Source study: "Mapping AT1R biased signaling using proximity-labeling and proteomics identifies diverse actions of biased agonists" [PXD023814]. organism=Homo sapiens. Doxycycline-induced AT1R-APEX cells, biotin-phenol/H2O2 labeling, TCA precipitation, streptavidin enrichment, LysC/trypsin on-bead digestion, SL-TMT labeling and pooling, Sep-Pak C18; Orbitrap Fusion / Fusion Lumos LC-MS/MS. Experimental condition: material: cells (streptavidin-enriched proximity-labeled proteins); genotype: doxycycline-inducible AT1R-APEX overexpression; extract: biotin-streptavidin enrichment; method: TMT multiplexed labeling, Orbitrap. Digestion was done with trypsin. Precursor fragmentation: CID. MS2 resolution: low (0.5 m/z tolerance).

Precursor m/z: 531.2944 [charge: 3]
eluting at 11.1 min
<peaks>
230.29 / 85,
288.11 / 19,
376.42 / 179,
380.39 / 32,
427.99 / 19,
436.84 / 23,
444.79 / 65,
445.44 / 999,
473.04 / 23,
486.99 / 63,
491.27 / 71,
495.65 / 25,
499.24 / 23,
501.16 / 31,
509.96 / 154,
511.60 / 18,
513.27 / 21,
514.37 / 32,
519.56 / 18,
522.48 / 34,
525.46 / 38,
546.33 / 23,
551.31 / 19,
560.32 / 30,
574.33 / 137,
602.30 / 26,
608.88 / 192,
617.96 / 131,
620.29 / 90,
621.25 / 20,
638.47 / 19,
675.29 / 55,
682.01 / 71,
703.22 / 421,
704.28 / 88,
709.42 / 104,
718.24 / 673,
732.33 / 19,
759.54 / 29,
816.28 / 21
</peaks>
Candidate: [TMT6plex]-SQEELREDK[TMT6plex]
Confidence in the match: confident, 99%
Modifications: a TMT 6/10/11-plex tag on the N-terminus and a TMT 6/10/11-plex tag on K9 | Formula: C61[13C]8H116N16[15N]2O24 | Error: -0.3 ppm | Intensity explained: 61% | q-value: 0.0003 | From protein: Afadin (AFDN, P55196) | Residues: 1275-1283 | Measured neutral mass: 1590.861 Da | Residues the ladder does not order: S1-E3
Assigned peaks: y5++ (445.44); b4 (703.22); b8++ (608.88); y1 (376.42); y6++ (509.96); b3 or y7++ (574.33); y3 (620.29); b4 isotope (704.28); y2 (491.27); b6++ (486.99); p-H2O+++ (525.46); y3-H2O (602.30); a3 (546.33); b5 (816.28); y3 isotope (621.25)